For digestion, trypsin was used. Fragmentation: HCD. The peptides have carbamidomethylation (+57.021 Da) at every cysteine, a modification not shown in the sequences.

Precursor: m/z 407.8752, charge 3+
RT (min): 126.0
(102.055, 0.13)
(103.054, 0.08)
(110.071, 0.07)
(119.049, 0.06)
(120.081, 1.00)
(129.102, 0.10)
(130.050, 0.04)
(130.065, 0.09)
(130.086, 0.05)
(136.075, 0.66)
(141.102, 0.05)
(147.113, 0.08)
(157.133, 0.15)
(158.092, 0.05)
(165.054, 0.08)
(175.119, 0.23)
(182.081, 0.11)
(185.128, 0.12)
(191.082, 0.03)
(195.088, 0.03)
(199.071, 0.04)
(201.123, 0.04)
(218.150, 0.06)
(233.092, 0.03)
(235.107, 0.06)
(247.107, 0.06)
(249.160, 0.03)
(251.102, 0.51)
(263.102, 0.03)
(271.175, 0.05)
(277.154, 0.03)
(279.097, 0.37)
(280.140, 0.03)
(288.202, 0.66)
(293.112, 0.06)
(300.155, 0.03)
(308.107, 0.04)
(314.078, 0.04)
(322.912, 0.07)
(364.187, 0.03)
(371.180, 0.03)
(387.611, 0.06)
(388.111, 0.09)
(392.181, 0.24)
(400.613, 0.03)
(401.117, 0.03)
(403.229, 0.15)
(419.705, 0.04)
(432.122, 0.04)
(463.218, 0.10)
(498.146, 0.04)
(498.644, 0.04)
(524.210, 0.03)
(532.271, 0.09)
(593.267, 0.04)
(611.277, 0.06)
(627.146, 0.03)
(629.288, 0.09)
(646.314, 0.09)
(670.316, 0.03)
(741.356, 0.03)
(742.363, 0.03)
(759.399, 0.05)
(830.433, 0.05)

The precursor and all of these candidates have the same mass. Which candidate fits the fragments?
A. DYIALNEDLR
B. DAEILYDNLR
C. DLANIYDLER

Select A (DYIALNEDLR). In terms of matched b and y ions, the counts are 10 for A, 2 for B and 3 for C.

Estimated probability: 98%
Explained peaks: 175.12 is y1, 288.20 is y2, 403.23 is y3, 532.27 is y4, 646.31 is y5, 759.40 is y6, 830.43 is y7, 279.10 is b2, 392.18 is b3, 463.22 is b4, 158.09 is y1-NH3, 271.18 is y2-NH3, 629.29 is y5-NH3, 251.10 is a2, 364.19 is a3, 157.13 is internal IA-CO, 185.13 is internal IA, 249.16 is internal YI-CO, 277.15 is internal YI, 102.06 is imm E, 136.08 is imm Y